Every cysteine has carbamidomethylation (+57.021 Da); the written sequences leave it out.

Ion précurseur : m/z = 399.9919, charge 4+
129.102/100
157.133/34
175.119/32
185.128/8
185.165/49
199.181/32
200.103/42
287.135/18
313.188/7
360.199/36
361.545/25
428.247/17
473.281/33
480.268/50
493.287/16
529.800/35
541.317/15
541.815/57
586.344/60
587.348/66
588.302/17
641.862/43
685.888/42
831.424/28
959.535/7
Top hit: ILAQLVKDKDIGQR
Chance of being right: 99%
Could also be: none found
Mods: none
Chemical formula: C70H125N21O21
Calculated monoisotopic mass: 1595.9359 Da
Mass error: +1.6 ppm
Matched intensity: 58%
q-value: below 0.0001
From protein: Pyruvate dehydrogenase E1 component (aceE, Q88QZ5)
Taxon: Pseudomonas putida
Residues whose order the peaks leave open: A3-Q4, D8-K9, G12-Q13
Fragment matches:
int(LA-CO)	157.133
y1	175.119
int(LA)	185.128
a2	199.181
int(AQ)	200.103
int(LAQ)	313.188
y3	360.199
y4	473.281
y8++	480.268
y9++	529.800
y10++	586.344
y5	588.302
y11-NH3++	641.862
y12++	685.888
y7	831.424
y8	959.535

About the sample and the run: The sample derives from Pseudomonas putida KT2440. Conditions of this sample: strain: PaW85 (KT2440 isogenic); material: whole cells; genotype: wild type; medium: M9 glucose + casamino acids; time: mid-log phase. Enzyme: trypsin. The measurements were made on LTQ Orbitrap XL.